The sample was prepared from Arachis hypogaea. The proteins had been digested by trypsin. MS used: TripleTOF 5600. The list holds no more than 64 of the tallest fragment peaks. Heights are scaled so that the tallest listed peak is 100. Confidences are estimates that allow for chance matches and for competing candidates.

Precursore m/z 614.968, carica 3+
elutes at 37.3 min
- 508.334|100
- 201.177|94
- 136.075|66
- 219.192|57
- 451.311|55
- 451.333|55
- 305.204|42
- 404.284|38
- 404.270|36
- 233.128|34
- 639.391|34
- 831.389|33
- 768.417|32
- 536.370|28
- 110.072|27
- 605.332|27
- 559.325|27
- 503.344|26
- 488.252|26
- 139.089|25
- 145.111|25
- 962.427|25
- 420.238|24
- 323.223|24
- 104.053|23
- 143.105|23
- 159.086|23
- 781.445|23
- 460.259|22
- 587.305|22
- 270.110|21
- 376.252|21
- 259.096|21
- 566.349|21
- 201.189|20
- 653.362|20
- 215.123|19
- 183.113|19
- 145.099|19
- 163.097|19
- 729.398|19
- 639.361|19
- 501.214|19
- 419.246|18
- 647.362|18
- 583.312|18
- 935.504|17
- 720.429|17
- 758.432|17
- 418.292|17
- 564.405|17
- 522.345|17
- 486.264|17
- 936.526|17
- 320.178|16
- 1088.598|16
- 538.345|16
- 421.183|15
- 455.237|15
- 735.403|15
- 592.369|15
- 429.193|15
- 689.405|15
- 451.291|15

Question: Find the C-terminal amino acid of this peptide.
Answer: Residue: lysine (K).

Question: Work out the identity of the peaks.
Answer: 451.311 y1; 508.334 y2; 639.391 y3; 768.417 y4; 488.252 b5; 587.305 b6; 831.389 b8; 962.427 b9; 139.089 b2-H2O; 460.259 a5; 559.325 a6; 104.053 imm(M); 136.075 imm(Y)

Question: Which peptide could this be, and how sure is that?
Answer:
  VGPYAVEDMIEMGK(itraq8) (high)

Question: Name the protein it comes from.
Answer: Porphobilinogen deaminase, chloroplastic (Ahy_A05g024754, A0A445D6W1), residues 394 to 407 (shared; other genes: 1).